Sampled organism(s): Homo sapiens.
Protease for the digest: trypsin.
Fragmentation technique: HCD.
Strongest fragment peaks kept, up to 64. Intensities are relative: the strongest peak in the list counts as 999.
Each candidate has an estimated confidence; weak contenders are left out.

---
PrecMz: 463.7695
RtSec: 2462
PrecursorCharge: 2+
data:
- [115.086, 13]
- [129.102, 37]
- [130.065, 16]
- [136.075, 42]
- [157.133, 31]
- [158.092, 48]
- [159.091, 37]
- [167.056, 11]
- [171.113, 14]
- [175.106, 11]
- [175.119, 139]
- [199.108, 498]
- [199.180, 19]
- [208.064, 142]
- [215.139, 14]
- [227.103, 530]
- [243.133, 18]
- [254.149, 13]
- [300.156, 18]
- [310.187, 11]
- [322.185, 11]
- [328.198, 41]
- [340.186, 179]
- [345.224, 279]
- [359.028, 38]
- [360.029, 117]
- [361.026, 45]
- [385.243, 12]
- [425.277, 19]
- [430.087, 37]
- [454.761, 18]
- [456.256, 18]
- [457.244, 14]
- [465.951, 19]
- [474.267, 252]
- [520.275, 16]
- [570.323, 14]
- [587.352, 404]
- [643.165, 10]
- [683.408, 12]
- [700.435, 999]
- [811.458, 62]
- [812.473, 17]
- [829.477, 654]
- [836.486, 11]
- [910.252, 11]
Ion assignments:
158.092 y1-NH3
171.113 int GI
175.119 y1
199.108 a2
215.139 int EL-CO
227.103 b2
243.133 int EL
300.156 int LEG
328.198 y3-NH3
340.186 b3
345.224 y3
454.761 parent-H2O++
456.256 y4-H2O
457.244 y4-NH3
474.267 y4
570.323 y5-NH3
587.352 y5
683.408 y6-NH3
700.435 y6
829.477 y7
First choice: PELLEGIR
Estimated confidence: high, 99%
PTMs: none
Chemical formula: C41H71N11O13
Precursor neutral mass: 925.524 Da
Order not shown by the fragments: G6-I7